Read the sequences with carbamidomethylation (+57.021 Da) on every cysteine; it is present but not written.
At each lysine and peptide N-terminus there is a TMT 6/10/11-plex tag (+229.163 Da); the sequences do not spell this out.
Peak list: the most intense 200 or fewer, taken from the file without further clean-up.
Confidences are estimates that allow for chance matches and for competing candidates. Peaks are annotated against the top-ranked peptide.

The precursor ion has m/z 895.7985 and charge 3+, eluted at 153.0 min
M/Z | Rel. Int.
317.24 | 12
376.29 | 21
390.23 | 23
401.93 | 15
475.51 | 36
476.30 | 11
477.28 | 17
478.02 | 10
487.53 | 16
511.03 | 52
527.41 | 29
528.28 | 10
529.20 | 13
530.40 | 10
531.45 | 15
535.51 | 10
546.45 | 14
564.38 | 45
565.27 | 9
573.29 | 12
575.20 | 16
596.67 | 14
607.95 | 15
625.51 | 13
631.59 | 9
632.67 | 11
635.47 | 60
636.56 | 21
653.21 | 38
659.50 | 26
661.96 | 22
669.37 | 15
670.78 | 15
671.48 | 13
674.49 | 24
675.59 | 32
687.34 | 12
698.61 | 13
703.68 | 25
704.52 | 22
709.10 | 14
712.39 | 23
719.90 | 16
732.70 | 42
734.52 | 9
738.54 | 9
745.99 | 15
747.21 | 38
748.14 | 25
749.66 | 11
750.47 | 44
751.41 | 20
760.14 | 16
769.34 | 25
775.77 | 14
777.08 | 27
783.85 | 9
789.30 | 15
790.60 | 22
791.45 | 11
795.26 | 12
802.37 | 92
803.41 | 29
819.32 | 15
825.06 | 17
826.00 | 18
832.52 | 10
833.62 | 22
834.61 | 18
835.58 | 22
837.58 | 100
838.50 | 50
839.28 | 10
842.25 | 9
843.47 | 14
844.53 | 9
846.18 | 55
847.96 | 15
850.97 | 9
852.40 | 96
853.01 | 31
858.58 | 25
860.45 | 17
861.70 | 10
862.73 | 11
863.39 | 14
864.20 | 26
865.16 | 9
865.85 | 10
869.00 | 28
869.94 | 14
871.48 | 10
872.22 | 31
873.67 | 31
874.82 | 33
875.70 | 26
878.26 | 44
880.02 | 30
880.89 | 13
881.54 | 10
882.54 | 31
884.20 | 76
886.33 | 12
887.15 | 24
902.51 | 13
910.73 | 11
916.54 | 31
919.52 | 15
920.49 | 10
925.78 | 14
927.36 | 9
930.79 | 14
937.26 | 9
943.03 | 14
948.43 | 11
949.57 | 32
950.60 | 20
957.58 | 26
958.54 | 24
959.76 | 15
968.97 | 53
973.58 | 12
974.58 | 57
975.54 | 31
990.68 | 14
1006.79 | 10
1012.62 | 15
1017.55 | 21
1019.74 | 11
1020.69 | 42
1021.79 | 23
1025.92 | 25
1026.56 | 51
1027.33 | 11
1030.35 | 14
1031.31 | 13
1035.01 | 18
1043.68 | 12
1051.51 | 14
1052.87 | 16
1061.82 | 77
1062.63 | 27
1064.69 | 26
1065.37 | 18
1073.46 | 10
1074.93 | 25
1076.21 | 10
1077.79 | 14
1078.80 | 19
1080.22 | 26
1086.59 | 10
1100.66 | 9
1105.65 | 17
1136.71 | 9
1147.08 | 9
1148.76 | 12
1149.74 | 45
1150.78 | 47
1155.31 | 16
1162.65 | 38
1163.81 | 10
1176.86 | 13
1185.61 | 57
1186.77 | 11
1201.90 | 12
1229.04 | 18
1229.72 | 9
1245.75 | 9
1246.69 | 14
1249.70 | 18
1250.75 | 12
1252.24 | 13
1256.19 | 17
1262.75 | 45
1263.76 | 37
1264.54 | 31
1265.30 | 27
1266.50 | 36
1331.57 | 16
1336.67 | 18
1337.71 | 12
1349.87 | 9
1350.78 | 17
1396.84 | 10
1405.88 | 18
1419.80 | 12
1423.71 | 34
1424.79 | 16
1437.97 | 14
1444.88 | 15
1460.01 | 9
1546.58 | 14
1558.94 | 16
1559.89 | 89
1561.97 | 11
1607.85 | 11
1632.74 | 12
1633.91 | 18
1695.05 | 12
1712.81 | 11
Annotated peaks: 376.29 (y1) | 564.38 (y3) | 635.47 (y4) | 750.47 (y5) | 837.58 (y6) | 974.58 (y7) | 1162.65 (y9) | 1249.70 (y10) | 625.51 (y10²⁺) | 1336.67 (y11) | 1423.71 (y12) | 712.39 (y12²⁺) | 833.62 (y14²⁺) | 869.00 (y15²⁺) | 1006.79 (y17²⁺) | 1080.22 (y18²⁺) | 1136.71 (y19²⁺) | 317.24 (b1) | 527.41 (b3) | 674.49 (b4) | 949.57 (b6) | 1020.69 (b7) | 1149.74 (b8) | 1262.75 (b9) | 1349.87 (b10) | 675.59 (b10²⁺) | 968.97 (b16²⁺) | 1061.82 (b18²⁺) | 546.45 (y3-H2O) | 957.58 (y7-NH3) | 1245.75 (b9-NH3) | 475.51 (y12³⁺ or b6²⁺) | 528.28 (b3 M+1) | 565.27 (y3 M+1) | 636.56 (y4 M+1) | 751.41 (y5 M+1) | 838.50 (y6 M+1) | 950.60 (b6 M+1) | 975.54 (y7 M+1) | 1021.79 (b7 M+1) | 1163.81 (y9 M+1) | 1250.75 (y10 M+1) | 1263.76 (b9 M+1) | 1337.71 (y11 M+1) | 1424.79 (y12 M+1)
Match: SPLFQFAEISSSTSHSDASTK
Estimated confidence: very high
Not ruled out: n/a
Molecular formula: C112[13C]8H187N27[15N]2O40
Precursor error: +1.4 ppm
Matched intensity: 30%
Cleavages seen: 17 of 20
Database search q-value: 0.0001
Protein's organism: Homo sapiens

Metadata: Sample source (organism): Homo sapiens. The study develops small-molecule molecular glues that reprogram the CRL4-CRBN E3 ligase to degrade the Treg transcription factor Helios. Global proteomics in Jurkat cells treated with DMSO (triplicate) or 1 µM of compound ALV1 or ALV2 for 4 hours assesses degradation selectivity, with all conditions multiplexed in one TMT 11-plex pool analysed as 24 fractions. Sample conditions: run type: fraction series; strain: Jurkat; material: cells; health: T-cell acute lymphoblastic leukemia cell line; time: 4 hours; tmt channels: vehicle (DMSO) x3, ALV1 1 µM, ALV2 1 µM; fraction: 14. Enzymatic digestion was performed using trypsin. Instrument: Orbitrap Fusion Lumos; fragmentation: CID. Low-resolution MS/MS; allow 0.5 m/z on fragment masses.